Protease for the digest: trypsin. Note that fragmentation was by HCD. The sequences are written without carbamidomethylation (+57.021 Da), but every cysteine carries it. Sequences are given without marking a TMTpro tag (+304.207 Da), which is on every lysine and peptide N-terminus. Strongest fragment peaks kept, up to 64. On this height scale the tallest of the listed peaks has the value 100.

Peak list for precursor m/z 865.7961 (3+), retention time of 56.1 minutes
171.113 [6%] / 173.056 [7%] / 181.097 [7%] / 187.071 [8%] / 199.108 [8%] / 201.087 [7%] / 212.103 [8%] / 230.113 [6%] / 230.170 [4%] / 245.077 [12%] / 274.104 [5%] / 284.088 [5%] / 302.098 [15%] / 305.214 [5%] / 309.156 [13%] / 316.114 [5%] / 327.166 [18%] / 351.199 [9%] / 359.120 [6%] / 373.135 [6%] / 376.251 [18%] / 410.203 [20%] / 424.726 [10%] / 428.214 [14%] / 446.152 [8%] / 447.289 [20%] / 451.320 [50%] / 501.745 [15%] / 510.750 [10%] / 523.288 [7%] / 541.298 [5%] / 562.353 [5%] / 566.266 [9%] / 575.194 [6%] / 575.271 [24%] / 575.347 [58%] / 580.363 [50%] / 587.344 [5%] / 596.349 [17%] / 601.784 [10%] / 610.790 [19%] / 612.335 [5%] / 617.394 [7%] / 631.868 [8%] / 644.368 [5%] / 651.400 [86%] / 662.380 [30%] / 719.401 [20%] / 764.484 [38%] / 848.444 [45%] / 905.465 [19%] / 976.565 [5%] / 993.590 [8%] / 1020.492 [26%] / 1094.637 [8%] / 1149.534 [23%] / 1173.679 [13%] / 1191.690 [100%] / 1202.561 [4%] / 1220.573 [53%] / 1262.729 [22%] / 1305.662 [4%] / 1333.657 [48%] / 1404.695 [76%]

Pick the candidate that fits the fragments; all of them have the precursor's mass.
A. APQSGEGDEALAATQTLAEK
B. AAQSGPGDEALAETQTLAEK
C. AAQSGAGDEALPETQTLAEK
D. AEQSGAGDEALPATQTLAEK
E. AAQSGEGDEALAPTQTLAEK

Pick E, AAQSGEGDEALAPTQTLAEK. In terms of matched b and y ions, the counts are 7 for A, 12 for B, 12 for C, 15 for D and 22 for E.

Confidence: near certain, 99%
Fragment ions:
451.320: y1
580.363: y2
651.400: y3
764.484: y4
993.590: y6
1094.637: y7
1191.690: y8
596.349: y8++
1262.729: y9
631.868: y9++
376.251: b1
447.289: b2
575.347: b3
662.380: b4
719.401: b5
848.444: b6
905.465: b7
1020.492: b8
1149.534: b9
1220.573: b10
1333.657: b11
1404.695: b12
562.353: y2-H2O
976.565: y6-NH3
1173.679: y8-H2O
587.344: y8-H2O++
644.368: b4-H2O
1202.561: b10-H2O
1305.662: a11
171.113: int PT-CO
173.056: int GD
181.097: int PT-H2O
187.071: int GE
199.108: int PT
201.087: int EA
212.103: int TQ-H2O
230.113: int TQ
245.077: int DE
274.104: int SGE
284.088: int EGD-H2O
302.098: int EGD
309.156: int PTQ-H2O
316.114: int DEA
327.166: int PTQ
359.120: int GEGD
373.135: int GDEA
428.214: int PTQT
541.298: int PTQTL
612.335: int PTQTLA
305.214: intact tag